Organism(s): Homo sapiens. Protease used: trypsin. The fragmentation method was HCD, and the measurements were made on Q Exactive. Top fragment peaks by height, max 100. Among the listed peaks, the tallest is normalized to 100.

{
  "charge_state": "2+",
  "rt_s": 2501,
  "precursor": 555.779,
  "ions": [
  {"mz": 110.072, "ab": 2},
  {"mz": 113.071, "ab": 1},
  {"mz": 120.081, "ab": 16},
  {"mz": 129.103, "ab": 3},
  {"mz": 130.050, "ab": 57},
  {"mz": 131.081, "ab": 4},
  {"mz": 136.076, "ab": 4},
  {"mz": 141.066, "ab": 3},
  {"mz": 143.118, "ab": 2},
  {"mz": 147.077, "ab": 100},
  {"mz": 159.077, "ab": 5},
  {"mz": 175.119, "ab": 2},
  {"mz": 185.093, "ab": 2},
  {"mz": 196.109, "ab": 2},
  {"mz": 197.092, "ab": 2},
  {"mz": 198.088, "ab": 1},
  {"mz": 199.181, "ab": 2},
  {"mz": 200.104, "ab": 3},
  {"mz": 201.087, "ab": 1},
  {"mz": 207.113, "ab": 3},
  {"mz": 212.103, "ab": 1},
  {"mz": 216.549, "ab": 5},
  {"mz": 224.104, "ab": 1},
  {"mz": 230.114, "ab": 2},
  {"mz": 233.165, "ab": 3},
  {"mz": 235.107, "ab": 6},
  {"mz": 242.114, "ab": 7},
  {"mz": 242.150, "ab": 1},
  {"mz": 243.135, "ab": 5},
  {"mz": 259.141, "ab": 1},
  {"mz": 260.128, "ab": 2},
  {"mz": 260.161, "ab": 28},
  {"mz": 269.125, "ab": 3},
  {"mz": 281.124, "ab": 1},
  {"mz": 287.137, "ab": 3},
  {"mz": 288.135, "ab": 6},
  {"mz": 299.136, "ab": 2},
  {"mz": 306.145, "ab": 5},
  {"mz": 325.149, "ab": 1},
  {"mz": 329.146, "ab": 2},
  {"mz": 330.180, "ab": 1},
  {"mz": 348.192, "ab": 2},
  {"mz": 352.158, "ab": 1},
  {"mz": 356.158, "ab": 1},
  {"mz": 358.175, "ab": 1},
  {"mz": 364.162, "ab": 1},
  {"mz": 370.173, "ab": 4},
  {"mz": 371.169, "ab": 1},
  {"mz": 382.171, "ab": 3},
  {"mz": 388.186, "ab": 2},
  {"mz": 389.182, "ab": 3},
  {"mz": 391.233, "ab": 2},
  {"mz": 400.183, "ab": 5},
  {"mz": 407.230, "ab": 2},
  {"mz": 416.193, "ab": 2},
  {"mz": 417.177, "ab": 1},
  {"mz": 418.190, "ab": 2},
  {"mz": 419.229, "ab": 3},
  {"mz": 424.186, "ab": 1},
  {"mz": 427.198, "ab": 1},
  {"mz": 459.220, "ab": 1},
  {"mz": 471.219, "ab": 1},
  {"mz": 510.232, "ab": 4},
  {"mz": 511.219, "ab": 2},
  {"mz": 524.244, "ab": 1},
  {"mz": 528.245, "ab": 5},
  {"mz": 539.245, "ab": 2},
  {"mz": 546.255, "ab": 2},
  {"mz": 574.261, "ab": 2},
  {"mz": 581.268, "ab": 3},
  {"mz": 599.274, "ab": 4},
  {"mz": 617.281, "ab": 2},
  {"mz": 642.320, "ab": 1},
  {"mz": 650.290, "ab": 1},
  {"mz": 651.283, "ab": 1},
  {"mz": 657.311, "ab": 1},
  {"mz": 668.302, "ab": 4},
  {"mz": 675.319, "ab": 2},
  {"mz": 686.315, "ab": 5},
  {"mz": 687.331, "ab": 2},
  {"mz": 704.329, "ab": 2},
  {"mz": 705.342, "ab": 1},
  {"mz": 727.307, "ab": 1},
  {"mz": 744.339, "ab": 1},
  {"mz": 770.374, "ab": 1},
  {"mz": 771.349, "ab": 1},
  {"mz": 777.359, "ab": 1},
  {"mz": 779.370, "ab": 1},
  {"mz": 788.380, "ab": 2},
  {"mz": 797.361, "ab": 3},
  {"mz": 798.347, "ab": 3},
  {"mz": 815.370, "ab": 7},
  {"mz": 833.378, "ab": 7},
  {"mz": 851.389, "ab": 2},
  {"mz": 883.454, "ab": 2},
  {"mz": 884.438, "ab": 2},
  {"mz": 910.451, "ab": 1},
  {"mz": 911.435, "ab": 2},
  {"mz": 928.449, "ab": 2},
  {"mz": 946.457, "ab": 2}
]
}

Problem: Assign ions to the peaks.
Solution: y1 = 147.077, y2 = 260.161, y3 = 407.230, b2 = 159.077, b3 = 260.128, b5 = 418.190, b6 = 546.255, b7 = 617.281, b8 = 704.329, b9 = 851.389, y1-NH3 = 130.050, y2-H2O = 242.150, y2-NH3 = 243.135, b2-H2O = 141.066, b3-H2O = 242.114, b4-H2O = 299.136, b5-H2O = 400.183, b6-H2O = 528.245, b7-H2O = 599.274, b8-H2O = 686.315, b9-H2O = 833.378, b10-H2O = 946.457, a2 = 131.081, internal QA = 200.104, internal SF-CO = 207.113, internal TQ-H2O = 212.103, internal TQ = 230.114, internal SF = 235.107, internal GTQ-H2O = 269.125, internal GTQ = 287.137, internal ASF-H2O = 288.135, internal ASF = 306.145, internal SFL-H2O = 330.180, internal SFL = 348.192, internal GTQA = 358.175, internal TGTQ = 388.186, internal ASFL = 419.229, F immonium = 120.081

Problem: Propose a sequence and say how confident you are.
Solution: GTTGTQASFLQ, 0.99

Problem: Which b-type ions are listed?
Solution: b2, b3, b5, b6, b7, b8 and b9.